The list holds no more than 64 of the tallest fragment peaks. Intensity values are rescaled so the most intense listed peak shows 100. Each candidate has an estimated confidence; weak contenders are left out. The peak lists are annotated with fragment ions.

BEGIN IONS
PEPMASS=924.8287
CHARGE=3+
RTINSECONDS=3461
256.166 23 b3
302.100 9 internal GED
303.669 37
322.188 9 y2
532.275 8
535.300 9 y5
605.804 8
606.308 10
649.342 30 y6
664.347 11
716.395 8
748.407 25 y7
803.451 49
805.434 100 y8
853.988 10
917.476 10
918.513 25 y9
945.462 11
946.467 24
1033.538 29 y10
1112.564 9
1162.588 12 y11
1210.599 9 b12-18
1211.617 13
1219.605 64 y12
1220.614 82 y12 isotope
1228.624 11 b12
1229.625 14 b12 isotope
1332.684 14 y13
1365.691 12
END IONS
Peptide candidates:
1. ALAYELANDPAVVLLGEDIGVNGGVFR [0.90]
Mods: none
Molecular formula: C125H198N32O39
Error: +5.4 ppm
Bonds covered: 12 of 26

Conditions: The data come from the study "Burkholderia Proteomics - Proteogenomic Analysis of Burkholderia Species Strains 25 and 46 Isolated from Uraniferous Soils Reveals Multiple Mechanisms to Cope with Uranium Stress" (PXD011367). The sample was prepared from Burkholderia sp. H5.7(2011). Experimental condition: strain: SRS-46; genome: SAMN08567954; material: cells; treatment: uranyl nitrate; dose: 1000 µM uranium; time: 1 day; medium: 4 M medium with 0.04% yeast extract. The protein sample was treated with trypsin for digestion. Instrument used: Q Exactive.